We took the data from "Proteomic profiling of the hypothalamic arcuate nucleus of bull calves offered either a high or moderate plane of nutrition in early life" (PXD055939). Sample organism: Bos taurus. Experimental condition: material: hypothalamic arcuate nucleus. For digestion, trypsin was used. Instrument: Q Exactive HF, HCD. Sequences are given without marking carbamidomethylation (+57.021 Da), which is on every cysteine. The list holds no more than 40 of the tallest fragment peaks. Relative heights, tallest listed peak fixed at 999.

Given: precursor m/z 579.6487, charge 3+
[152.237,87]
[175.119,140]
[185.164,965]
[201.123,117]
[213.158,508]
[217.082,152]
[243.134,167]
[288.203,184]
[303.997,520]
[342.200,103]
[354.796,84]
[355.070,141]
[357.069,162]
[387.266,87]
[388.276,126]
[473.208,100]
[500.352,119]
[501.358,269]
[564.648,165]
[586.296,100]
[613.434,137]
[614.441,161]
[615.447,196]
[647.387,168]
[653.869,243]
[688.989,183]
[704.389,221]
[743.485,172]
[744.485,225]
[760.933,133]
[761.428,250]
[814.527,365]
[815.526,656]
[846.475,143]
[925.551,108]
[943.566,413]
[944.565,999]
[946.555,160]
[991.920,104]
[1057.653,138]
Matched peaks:
175.12 y1 +R
288.20 y2 +L
647.39 y5 +PVY
653.87 y11++
704.39 y12++ +T
760.93 y13++ +L
217.08 b2 +TD
Assignment: TDLTGAFRLDPVYLR 90%
PTMs: none
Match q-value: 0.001
Protein match: Aromatic-L-amino-acid decarboxylase (DDC, P27718)
Location: 320-334
Organism: Bos taurus
Measured neutral mass: 1735.924 Da
Order taken from the database: T1-D2, G5-D10, P11-Y13